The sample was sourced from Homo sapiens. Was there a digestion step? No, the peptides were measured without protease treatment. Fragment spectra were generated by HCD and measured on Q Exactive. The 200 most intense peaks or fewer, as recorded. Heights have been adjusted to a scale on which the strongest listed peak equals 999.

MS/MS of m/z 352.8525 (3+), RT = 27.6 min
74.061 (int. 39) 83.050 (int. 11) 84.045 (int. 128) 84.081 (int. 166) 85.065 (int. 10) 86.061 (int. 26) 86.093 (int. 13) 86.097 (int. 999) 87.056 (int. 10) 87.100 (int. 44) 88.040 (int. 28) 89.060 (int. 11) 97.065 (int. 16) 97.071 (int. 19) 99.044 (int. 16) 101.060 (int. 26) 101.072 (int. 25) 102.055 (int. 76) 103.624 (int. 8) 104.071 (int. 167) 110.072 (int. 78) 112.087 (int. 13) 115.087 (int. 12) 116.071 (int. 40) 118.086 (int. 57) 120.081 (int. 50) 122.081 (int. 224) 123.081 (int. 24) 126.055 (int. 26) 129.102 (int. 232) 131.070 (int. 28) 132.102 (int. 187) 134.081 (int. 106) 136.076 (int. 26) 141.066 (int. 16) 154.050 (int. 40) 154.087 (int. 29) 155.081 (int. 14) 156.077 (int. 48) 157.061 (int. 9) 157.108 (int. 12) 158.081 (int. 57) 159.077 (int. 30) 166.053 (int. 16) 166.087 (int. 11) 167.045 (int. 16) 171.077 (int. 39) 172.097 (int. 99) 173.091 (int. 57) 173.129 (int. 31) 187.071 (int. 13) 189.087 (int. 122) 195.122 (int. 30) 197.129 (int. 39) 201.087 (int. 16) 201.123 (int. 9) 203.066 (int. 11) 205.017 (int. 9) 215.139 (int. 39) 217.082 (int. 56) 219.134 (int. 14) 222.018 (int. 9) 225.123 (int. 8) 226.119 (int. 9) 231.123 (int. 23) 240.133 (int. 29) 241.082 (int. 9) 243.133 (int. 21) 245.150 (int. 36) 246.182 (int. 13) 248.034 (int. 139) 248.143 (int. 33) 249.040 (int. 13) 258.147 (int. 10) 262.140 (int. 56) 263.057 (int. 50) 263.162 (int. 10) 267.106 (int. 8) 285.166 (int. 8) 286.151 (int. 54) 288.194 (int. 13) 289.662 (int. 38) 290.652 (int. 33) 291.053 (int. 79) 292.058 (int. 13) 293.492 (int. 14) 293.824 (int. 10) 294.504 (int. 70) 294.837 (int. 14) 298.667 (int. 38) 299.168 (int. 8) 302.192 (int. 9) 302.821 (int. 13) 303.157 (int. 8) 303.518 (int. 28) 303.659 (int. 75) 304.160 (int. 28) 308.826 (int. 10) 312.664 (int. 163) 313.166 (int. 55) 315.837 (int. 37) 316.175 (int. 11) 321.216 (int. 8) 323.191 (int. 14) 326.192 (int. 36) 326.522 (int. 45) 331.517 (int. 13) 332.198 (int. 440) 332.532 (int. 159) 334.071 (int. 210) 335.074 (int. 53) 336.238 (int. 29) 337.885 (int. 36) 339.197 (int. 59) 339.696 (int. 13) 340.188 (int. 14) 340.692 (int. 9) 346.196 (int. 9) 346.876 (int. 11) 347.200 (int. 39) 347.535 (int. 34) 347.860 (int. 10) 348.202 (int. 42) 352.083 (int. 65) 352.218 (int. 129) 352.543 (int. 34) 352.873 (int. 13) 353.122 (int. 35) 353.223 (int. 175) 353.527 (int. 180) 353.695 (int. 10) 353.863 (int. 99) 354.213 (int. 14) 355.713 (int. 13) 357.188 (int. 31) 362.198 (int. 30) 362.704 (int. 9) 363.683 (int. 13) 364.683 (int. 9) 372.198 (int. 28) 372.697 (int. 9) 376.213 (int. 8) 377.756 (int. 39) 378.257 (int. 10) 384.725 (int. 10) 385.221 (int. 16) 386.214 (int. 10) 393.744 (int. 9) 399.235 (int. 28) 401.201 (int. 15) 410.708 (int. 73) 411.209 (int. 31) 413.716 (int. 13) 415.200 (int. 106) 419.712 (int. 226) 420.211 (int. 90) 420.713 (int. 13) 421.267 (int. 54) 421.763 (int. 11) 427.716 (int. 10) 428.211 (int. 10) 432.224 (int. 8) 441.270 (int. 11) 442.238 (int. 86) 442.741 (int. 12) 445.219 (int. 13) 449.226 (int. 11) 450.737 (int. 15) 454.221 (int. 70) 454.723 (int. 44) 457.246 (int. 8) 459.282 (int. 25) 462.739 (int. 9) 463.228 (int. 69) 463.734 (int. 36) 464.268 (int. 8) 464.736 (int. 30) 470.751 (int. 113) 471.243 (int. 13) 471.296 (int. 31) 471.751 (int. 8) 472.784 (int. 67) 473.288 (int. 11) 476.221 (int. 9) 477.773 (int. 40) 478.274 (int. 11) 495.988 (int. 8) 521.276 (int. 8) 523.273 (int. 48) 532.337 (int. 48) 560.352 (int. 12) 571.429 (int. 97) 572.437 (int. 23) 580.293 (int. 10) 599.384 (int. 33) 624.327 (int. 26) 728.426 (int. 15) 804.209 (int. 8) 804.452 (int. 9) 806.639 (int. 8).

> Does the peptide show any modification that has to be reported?
None.

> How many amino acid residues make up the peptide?
Number of residues: 9.

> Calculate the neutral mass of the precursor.
From (m/z − 1.00728) × 3 we get 1055.536 Da.

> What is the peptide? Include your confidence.
  RQTHTVDSL (confidence 0.95)

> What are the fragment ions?
imm. T = 74.061 | imm. Q-NH3 = 84.045 | imm. L/I = 86.097 | imm. L/I 13C = 87.100 | imm. D = 88.040 | imm. Q = 101.072 | imm. H = 110.072 | imm. R-NH3 = 112.087 | y1 = 132.102 | b2-H2O++ = 134.081 | y2-H2O = 201.123 | y2 = 219.134 | b4++ = 262.140 | b2 = 285.166 | b5-H2O++ = 303.659 | b5-H2O++ 13C = 304.160 | b5++ = 312.664 | b5++ 13C = 313.166 | b6++ = 362.198 | b3 = 386.214 | b7-H2O++ = 410.708 | b7-H2O++ 13C = 411.209 | b7++ = 419.712 | b7++ 13C = 420.211 | b7++ 13C2 = 420.713 | b8-H2O++ = 454.221 | b8-H2O++ 13C = 454.723 | b8++ = 463.228 | b8++ 13C = 463.734 | b4 = 523.273 | b5 = 624.327

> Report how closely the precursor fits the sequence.
The calculated m/z is 352.8526, so the error is -0.3 ppm.